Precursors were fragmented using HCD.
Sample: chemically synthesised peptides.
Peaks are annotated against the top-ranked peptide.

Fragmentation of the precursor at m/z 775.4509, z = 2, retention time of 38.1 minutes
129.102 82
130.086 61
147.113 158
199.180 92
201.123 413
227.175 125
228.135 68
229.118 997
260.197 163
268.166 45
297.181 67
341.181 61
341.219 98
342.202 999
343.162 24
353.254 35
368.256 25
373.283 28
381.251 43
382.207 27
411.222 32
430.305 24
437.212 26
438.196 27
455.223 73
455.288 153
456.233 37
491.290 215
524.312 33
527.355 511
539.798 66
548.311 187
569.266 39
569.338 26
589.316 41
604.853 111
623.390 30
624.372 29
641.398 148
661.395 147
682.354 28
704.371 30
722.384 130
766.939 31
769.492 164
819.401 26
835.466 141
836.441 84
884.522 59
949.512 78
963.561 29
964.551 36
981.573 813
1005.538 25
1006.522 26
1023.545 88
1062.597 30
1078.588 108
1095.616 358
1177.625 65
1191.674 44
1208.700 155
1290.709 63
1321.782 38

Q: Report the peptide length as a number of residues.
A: 14 amino acid residues.

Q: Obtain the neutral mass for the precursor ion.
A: By the relation M = (m/z − 1.00728) × 2, M is 1548.887 Da.

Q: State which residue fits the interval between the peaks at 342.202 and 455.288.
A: Gap: 113.086 | Match: leucine or isoleucine (L/I) | Residue mass: 113.084

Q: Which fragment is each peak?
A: y1-H2O 129.102, y1-NH3 130.086, y1 147.113, internal IL-CO 199.180, a2 201.123, internal IL 227.175, internal LN 228.135, b2 229.118, y2 260.197, internal PGL 268.166, internal PDK 341.181, internal LLN 341.219, b3 342.202, y3 373.283, internal PGLI 381.251, internal NPGL 382.207, y4 430.305, internal NPDK 455.223, b4 455.288, y9^2 491.290, y5 527.355, y10-NH3^2 539.798, y10^2 548.311, b11^2 589.316, y11^2 604.853, y6-NH3 624.372, y6 641.398, y12^2 661.395, p-NH3^2 766.939, y7 769.492, y8 884.522, y9-H2O 963.561, y9-NH3 964.551, y9 981.573, b9-H2O 1005.538, b9-NH3 1006.522, b9 1023.545, y10-NH3 1078.588, y10 1095.616, b11 1177.625, y11-NH3 1191.674, y11 1208.700, b12 1290.709, y12 1321.782

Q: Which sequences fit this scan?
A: DILLNPDKNPGLIK [99%]